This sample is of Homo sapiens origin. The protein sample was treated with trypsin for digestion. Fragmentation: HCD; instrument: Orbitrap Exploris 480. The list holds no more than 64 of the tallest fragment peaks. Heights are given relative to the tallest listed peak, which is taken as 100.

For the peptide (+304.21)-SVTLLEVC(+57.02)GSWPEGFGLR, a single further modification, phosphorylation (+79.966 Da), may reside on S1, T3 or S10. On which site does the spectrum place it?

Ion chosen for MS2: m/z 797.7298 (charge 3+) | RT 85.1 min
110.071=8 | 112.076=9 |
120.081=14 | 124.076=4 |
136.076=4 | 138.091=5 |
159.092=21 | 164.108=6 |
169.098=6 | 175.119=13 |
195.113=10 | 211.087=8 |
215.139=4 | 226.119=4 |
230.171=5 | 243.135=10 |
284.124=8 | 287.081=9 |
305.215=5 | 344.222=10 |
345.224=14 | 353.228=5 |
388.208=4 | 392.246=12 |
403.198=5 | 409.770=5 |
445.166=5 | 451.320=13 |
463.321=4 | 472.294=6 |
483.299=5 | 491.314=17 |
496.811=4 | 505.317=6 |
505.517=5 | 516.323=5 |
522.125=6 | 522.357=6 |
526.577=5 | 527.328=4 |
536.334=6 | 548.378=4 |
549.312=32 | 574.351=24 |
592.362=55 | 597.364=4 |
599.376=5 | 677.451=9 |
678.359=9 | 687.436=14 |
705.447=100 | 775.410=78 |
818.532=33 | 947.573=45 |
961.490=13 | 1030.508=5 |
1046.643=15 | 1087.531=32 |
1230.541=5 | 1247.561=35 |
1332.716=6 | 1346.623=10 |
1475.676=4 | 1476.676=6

b3 at 592.362, b4 at 705.447 and b6 at 947.573: consistent with S10, not with T3. The modification must be on S10, not on S1, to fit b3 at 592.362, b4 at 705.447 and b6 at 947.573. Modified at S10: (+304.21)-SVTLLEVC(+57.02)GS(+79.97)WPEGFGLR.

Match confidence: very strong, 99%
Ions assigned: 175.119 = y1, 345.224 = y3, 549.312 = y5, 678.359 = y6, 775.410 = y7, 388.208 = y7^2, 961.490 = y8, 392.246 = b1, 491.314 = b2, 592.362 = b3, 705.447 = b4, 818.532 = b5, 947.573 = b6, 1046.643 = b7, 1030.508 = y9-98, 1087.531 = y10-98, 1247.561 = y11-98, 1346.623 = y12-98, 1475.676 = y13-98, 574.351 = b3-18, 687.436 = b4-18, 1332.716 = b10-98, 463.321 = a2, 677.451 = a4, 215.139 = int. TL, 243.135 = int. LE, 284.124 = int. PEG, 120.081 = immonium F, 159.092 = immonium W, 305.215 = whole tag, 1476.676 = y13-98 M+1